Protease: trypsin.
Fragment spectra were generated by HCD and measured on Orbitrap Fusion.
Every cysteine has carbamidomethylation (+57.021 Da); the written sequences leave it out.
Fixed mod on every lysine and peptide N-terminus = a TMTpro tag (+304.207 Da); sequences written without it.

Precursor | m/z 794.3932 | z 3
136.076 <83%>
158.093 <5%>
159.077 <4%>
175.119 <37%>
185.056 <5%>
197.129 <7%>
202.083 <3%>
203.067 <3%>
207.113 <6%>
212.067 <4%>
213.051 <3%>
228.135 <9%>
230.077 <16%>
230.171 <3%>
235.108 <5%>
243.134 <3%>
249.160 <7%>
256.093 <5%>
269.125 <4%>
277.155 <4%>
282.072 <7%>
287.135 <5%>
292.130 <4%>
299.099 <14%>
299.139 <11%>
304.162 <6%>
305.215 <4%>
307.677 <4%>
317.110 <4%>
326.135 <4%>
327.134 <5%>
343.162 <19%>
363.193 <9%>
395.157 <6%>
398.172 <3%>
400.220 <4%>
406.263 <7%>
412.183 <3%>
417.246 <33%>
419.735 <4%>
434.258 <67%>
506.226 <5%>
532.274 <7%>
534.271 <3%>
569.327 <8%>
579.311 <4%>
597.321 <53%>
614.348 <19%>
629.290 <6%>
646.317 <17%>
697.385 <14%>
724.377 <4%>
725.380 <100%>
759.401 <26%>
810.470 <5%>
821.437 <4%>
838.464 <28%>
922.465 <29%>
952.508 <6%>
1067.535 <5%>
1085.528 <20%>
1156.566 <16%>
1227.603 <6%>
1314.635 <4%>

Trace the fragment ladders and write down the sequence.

Taking the precursor at m/z 794.3932 with its charge of 3+, we get a neutral mass of 2380.158 Da.

With water plus a proton (19.018) as the starting point, the y ladder from the C-terminus reads:
y1 175.119: +156.101 = R
y2 304.162: +129.043 = E
y3 417.246: +113.084 = L/I
y4 532.274: +115.028 = D
y5 646.317: +114.043 = N
y6 759.401: +113.084 = L/I
y7 922.465: +163.064 = Y
y8 1085.528: +163.063 = Y
y9 1156.566: +71.038 = A
y10 1227.603: +71.037 = A
y11 1314.635: +87.032 = S
Taking the last y ion from MH+ leaves 1066.53 = an open gap

b series, reading in from the N-terminus, initial value a proton (1.007):
b1 434.258: +433.251 = E with the terminal +304.21
b2 597.321: +163.063 = Y
b3 725.380: +128.059 = Q
b4 838.464: +113.084 = L/I
b5 952.508: +114.044 = N
b6 1067.535: +115.027 = D

The assignment is EYQLNDSAAYYLNDLER, and calculation gives its mass as 2380.151 Da. These steps cannot tell L from I.

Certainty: 99%
Explained peaks:
- 725.380: b(3)
- 136.076: imm(Y)
- 434.258: b(1)
- 597.321: b(2)
- 175.119: y(1)
- 417.246: y(3)
- 922.465: y(7)
- 838.464: b(4)
- 759.401: y(6)
- 1085.528: y(8)
- 343.162: int(LND)
- 646.317: y(5)
- 230.077: int(ND)
- 1156.566: y(9)
- 697.385: a(3)
- 299.099: int(NDS-H2O)
- 299.139: int(YY-CO)
- 228.135: int(LN)
- 569.327: a(2)
- 249.160: int(YL-CO)
- 406.263: a(1)
- 532.274: y(4)
- 207.113: int(AY-CO)
- 1227.603: y(10)
- 629.290: y(5)-NH3
- 304.162: y(2)
- 952.508: b(5)
- 158.093: y(1)-NH3
- 810.470: a(4)
- 287.135: y(2)-NH3
- 235.108: int(AY)
- 327.134: int(YY)
- 506.226: int(YLND)
- 185.056: int(DS-H2O)
- 1067.535: b(6)
- 292.130: int(YQ)
- 579.311: b(2)-H2O
- 277.155: int(YL)
- 305.215: intact tag
- 159.077: int(SA)
- 317.110: int(NDS)
- 1314.635: y(11)
- 400.220: y(3)-NH3
- 821.437: b(4)-NH3
- 202.083: int(ND-CO)
- 203.067: int(DS)
- 398.172: int(AYY)
- 243.134: int(LE)